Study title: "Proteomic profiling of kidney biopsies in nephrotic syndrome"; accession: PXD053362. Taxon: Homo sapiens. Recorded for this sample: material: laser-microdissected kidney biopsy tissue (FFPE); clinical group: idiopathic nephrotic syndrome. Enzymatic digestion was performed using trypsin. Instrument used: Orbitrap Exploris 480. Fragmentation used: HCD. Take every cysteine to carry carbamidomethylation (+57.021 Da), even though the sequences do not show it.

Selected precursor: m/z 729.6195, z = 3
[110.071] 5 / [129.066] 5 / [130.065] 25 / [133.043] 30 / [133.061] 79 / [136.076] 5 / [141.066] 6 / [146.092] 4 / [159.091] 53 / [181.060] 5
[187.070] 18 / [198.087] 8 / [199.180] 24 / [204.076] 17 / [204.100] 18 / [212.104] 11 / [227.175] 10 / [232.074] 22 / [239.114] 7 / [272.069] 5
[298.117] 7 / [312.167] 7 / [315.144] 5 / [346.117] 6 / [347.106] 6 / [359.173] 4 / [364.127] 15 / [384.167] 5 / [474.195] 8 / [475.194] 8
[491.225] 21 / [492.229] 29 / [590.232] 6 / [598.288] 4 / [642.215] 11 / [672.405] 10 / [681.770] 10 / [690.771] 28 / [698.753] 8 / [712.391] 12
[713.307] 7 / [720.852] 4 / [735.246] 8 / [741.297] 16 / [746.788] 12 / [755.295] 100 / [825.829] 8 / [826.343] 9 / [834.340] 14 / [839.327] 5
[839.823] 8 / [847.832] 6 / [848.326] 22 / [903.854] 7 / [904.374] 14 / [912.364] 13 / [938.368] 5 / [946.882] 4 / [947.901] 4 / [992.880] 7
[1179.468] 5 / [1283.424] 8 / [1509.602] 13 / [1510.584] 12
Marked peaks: 133.061 -> y1+ +N | 204.100 -> y2+ +A | 364.127 -> y3+ +C | 1283.424 -> y10+ | 227.175 -> b2+ +LL | 1179.468 -> b9+ | 590.232 -> b9++ | 690.771 -> b11++ +SN | 1509.602 -> b12+ +E | 755.295 -> b12++ | 848.326 -> b13++ +W | 912.364 -> b14++ +Q | 187.070 -> y2-NH3+ | 346.117 -> y3-H2O+ | 347.106 -> y3-NH3+ | 681.770 -> b11-H2O++ | 746.788 -> b12-NH3++ | 839.327 -> b13-H2O++ | 839.823 -> b13-NH3++ | 903.854 -> b14-NH3++ | 199.180 -> a2+ | 232.074 -> internal-CA | 315.144 -> internal-WQ | 110.071 -> imm(H) | 133.043 -> imm(C(cam)) | 159.091 -> imm(W)
Best candidate: LLCENHHCDSNEWQCAN
ID confidence: near certain, 99%
PTMs: only the fixed ones; Formula: C87H127N29O32S3; Calculated mass: 2185.8364 Da; Mass error: +0.1 ppm; Bonds covered: 9 of 16; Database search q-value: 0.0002; Taxon: Homo sapiens; Observed mass: 2185.837 Da; Specificity: one end was not made by the enzyme; Order not fixed by the main ion series: C3-H7, C8-D9, S10-N11